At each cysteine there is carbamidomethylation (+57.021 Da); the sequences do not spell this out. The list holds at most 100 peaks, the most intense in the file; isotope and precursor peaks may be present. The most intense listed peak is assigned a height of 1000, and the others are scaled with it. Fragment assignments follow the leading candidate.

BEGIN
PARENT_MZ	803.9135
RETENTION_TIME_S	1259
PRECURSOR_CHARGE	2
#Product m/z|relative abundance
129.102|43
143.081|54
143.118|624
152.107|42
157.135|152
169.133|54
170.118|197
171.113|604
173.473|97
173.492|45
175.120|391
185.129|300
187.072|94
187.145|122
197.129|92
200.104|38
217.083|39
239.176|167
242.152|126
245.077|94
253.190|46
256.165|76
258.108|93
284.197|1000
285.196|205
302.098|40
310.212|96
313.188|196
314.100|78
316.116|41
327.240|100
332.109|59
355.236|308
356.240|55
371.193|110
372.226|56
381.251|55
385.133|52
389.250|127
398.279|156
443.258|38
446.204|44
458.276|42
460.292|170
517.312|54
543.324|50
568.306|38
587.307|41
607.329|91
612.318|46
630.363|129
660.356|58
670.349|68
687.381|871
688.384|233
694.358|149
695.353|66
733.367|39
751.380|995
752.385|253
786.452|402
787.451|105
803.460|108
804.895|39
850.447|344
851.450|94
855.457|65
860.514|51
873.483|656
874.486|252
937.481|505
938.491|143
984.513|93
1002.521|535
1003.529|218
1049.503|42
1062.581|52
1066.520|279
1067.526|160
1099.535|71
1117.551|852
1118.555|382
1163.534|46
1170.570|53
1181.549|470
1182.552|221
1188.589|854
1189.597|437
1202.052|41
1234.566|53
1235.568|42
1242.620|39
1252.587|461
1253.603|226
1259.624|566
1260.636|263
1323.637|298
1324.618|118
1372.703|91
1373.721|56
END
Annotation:
* 175.120 = y1
* 389.250 = y2
* 460.292 = y3
* 607.329 = y4
* 694.358 = y5
* 751.380 = y6
* 850.447 = y7
* 937.481 = y8
* 1066.520 = y9
* 1181.549 = y10
* 1252.587 = y11
* 1323.637 = y12
* 171.113 = b2
* 284.197 = b3
* 355.236 = b4
* 670.349 = b7
* 372.226 = y2-NH3
* 443.258 = y3-NH3
* 543.324 = y4-CH4SO
* 630.363 = y5-CH4SO
* 687.381 = y6-CH4SO
* 733.367 = y6-H2O
* 786.452 = y7-CH4SO
* 873.483 = y8-CH4SO
* 1002.521 = y9-CH4SO
* 1049.503 = y9-NH3
* 1117.551 = y10-CH4SO
* 1163.534 = y10-H2O
* 1188.589 = y11-CH4SO
* 1234.566 = y11-H2O
* 1259.624 = y12-CH4SO
* 1372.703 = y13-CH4SO
* 143.118 = a2
* 327.240 = a4
* 143.081 = AA internal
* 157.135 = LA-CO internal
* 185.129 = LA internal
* 187.072 = AD internal
* 217.083 = ES internal
* 245.077 = DE internal
* 256.165 = LAA internal
* 258.108 = AAD internal
* 314.100 = DES-H2O internal
* 316.116 = ADE internal
* 332.109 = DES internal
* 371.193 = LAAD internal
* 356.240 = b4 isotope
* 688.384 = y6-CH4SO isotope
* 752.385 = y6 isotope
* 787.451 = y7-CH4SO isotope
* 851.450 = y7 isotope
* 874.486 = y8-CH4SO isotope
* 938.491 = y8 isotope
* 1003.529 = y9-CH4SO isotope
* 1067.526 = y9 isotope
* 1118.555 = y10-CH4SO isotope
* 1182.552 = y10 isotope
* 1189.597 = y11-CH4SO isotope
* 1235.568 = y11-H2O isotope
* 1260.636 = y12-CH4SO isotope
Proposed sequence: GILAADESVGSM(ox)AK(hib)R (prob. 90%)
PTMs: oxidation on M12 and hydroxyisobutyrylation on K14
Molecular formula: C66H115N19O25S
Intensity explained: 83%
Backbone bonds with an ion: 13 of 14
From protein: Fructose-bisphosphate aldolase C (Aldoc, P05063)
Location: 29-43
Neutral mass: 1605.812 Da

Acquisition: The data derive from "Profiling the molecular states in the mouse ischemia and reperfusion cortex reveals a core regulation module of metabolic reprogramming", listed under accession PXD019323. The sample originates from Mus musculus. Brain tissue lysed in 8 M urea, reduced, alkylated, trypsin digested; lactylpeptides enriched with pan anti-lactyllysine antibody beads; nanoLC (EASY-nLC 1000, 15 cm C18) on Q Exactive Plus, DDA top 12. Proteolysis: trypsin. For these measurements the instrument was Q Exactive Plus and fragmentation was done by HCD.